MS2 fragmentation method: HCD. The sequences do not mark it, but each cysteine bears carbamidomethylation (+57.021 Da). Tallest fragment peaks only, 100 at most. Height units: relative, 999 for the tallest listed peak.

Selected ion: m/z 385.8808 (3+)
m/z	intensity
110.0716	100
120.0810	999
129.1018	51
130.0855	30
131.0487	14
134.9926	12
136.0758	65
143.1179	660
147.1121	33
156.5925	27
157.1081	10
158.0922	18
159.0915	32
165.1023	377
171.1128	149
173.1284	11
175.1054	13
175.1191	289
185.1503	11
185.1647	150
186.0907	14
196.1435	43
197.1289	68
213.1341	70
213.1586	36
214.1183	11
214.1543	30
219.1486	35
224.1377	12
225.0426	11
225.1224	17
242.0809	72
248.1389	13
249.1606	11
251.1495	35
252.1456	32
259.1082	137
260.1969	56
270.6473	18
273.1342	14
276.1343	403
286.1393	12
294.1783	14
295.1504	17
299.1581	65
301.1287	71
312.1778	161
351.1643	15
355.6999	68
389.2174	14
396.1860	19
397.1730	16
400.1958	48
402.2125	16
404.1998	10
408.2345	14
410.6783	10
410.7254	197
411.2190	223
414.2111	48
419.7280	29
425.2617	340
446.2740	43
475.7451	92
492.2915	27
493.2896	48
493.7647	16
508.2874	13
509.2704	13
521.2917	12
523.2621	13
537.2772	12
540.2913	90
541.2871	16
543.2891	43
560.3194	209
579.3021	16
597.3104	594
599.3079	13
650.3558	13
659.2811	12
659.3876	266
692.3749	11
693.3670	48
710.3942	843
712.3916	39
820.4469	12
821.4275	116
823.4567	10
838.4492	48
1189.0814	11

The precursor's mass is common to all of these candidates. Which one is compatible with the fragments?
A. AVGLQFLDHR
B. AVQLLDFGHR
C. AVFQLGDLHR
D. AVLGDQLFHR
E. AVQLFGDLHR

C.

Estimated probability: 99%
Labelled peaks: y1 at 175.1191, y2 at 312.1778, y2(2+) at 156.5925, y3 at 425.2617, y3(2+) at 213.1341, y4 at 540.2913, y4(2+) at 270.6473, y5 at 597.3104, y5(2+) at 299.1581, y6 at 710.3942, y6(2+) at 355.6999, y7 at 838.4492, y7(2+) at 419.7280, b2 at 171.1128, y1-18 at 157.1081, y1-17 at 158.0922, y2-17 at 295.1504, y3-17 at 408.2345, y4-17 at 523.2621, y5-18 at 579.3021, y6-17 at 693.3670, y7-18 at 820.4469, y7-17 at 821.4275, y7-18(2+) at 410.7254, y7-17(2+) at 411.2190, a2 at 143.1179, internal FQ-28 at 248.1389, internal LH at 251.1495, internal FQ at 276.1343, internal LGD at 286.1393, internal FQL at 389.2174, immonium H at 110.0716, immonium F at 120.0810